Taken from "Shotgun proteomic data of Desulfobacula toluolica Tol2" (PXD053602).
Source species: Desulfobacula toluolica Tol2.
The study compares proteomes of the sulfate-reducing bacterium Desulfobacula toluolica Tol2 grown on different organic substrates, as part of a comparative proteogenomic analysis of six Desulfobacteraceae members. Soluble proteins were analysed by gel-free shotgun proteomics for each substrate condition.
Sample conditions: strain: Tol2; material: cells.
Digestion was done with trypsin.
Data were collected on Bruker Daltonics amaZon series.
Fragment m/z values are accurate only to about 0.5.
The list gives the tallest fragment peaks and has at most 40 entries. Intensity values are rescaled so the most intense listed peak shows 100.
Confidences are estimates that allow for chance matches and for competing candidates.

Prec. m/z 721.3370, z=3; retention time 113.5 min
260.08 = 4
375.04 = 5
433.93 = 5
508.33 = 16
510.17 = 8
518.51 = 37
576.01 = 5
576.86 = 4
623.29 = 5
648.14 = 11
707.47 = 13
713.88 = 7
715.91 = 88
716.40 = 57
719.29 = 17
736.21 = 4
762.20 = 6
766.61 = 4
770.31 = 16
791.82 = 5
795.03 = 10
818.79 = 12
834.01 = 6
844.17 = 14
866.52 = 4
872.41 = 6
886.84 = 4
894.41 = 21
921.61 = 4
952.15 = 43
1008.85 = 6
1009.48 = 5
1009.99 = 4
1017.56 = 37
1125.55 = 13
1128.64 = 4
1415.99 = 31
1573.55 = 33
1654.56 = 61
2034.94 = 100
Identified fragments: [(508.33, "y4"), (623.29, "y5"), (866.52, "y7"), (518.51, "y9^2+"), (576.01, "y10^2+"), (648.14, "y12^2+"), (713.88, "y13^2+"), (1573.55, "y14"), (844.17, "y15^2+"), (894.41, "y16^2+"), (1017.56, "y18^2+"), (375.04, "b3"), (736.21, "b6"), (770.31, "b14^2+"), (1654.56, "b15"), (719.29, "b6-NH3"), (818.79, "b15-H2O^2+"), (952.15, "y17^2+ or b17^2+")]
Proposed sequence: KMDTLFMGSDGIKDDTFIK, 99%
Modifications: none
Chemical formula: C95H152N22O31S2
Calculated monoisotopic mass: 2161.0435 Da
Matched intensity: 47%
Bonds covered: 11 of 18
Species: Desulfobacula toluolica
Precursor neutral mass: 2160.989 Da
Order not shown by the fragments: M2-D3, G8-S9, G11-I12, K13-D14, T16-K19